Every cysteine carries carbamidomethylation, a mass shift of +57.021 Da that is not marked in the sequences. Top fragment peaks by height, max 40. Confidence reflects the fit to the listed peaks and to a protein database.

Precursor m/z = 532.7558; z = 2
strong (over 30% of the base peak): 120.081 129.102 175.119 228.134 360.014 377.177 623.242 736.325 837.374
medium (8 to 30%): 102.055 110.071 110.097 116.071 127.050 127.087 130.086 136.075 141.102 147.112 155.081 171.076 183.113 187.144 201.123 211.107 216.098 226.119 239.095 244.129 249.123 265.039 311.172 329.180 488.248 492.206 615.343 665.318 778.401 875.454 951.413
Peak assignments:
- 175.119: y1 +R
- 377.177: y3 +SD
- 492.206: y4 +D
- 623.242: y5 +M
- 736.325: y6 +I
- 837.374: y7 +T
- 951.413: y8 +N
- 228.134: b2 +IN
- 329.180: b3 +T
- 211.107: b2-NH3
- 311.172: b3-H2O
- 216.098: int(NT)
Assignment: INTIMDSDR
Confidence: very strong
Other possibilities: none in contention
Modified residues: none; Elemental formula: C42H73N13O17S; Calculated mass: 1063.4968 Da; Precursor mass error: +0.2 ppm; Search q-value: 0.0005; Protein: ATP-binding cassette glutathione S-conjugate transporter (DASC09_013370, A0AAV5QHA9); Residues: 1524-1532; Precursor neutral mass: 1063.497 Da; Order not fixed by the main ion series: S7-D8

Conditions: The sample originates from Saccharomycopsis capsularis. Sample conditions: strain: NRRL Y-17639; genotype: wild type; material: cells; medium: YPD agar; time: vegetative growth, 3 days. Protein cleavage by trypsin. Acquisition instrument: Q Exactive. Fragment peaks have been charge-reduced to 1+ wherever their charge could be determined.